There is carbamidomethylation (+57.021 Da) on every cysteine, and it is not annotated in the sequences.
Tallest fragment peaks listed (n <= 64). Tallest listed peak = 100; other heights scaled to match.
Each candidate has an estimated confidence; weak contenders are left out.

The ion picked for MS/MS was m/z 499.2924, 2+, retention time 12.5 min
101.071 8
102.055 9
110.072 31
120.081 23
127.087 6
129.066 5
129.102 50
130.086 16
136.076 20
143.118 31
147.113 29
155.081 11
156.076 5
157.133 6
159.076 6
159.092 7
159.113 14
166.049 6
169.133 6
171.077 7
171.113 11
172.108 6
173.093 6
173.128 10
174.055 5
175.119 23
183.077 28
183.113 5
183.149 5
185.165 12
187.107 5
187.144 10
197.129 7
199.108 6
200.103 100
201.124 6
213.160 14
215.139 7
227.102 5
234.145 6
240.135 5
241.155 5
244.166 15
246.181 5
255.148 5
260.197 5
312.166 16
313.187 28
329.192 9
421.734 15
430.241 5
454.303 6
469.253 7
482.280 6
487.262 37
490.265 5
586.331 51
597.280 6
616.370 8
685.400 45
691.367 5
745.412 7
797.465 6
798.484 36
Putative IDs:
  AQIVVGTPGR (prob. 0.99)
PTMs: none
Calculated mass: 996.5716 Da
Mass error: -1.4 ppm
Backbone bonds with an ion: 7 of 9
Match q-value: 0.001
From protein: ATP-dependent RNA helicase eIF4A (TIF1, P10081)
Peptide ends: one end was not made by the enzyme
Residues whose order the peaks leave open: A1-Q2, P8-G9
Labelled peaks:
  101.071 imm. Q
  127.087 internal-PG-CO
  155.081 internal-PG
  159.076 internal-GT
  171.113 internal-TP-CO
  172.108 a2
  175.119 y1
  183.077 b2-NH3
  185.165 internal-IV-CO
  199.108 internal-TP
  200.103 b2
  213.160 internal-IV
  312.166 y3-NH3
  313.187 b3
  329.192 y3
  430.241 y4
  469.253 y5-H2O
  487.262 y5
  586.331 y6
  685.400 y7
  798.484 y8

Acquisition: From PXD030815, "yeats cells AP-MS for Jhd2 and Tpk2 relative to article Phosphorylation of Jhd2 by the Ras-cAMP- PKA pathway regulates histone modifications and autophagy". Biological source: Saccharomyces cerevisiae. Experimental condition: material: affinity-purified protein complexes from cell lysate; medium: YPD rich medium; time: grown to OD600 1.0; extract: anti-FLAG or IgG bead affinity purification, on-bead trypsin digest. Digestion: trypsin. Acquisition details: instrument Q Exactive HF, fragmentation HCD.